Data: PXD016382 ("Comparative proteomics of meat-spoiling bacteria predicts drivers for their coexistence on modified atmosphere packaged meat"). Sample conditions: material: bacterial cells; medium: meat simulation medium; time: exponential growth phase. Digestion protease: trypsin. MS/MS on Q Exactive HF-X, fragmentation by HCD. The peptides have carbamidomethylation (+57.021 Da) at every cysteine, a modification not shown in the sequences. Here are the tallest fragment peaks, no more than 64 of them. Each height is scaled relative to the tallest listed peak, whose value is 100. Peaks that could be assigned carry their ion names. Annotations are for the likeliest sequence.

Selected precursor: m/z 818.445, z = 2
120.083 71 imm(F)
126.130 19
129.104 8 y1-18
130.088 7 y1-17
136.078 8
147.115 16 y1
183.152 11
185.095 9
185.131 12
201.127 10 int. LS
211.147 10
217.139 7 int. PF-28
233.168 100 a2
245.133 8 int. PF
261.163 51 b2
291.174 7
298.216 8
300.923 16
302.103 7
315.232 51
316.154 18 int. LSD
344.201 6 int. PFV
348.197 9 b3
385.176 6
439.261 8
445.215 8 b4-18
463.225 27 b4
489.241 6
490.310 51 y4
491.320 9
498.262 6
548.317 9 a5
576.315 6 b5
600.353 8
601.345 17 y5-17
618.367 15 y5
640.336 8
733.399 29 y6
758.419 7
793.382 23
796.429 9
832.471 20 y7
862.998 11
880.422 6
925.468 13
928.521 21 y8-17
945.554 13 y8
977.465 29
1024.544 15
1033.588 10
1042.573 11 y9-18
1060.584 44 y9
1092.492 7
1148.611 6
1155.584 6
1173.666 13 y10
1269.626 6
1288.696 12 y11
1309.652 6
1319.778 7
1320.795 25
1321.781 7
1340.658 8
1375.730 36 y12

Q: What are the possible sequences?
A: {"FLSDIS[Formyl]LVDQPFVK": "90%"}

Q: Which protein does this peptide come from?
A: Elongation factor Ts (tsf, A0A1D2K631, Brochothrix thermosphacta), residues 235 to 248.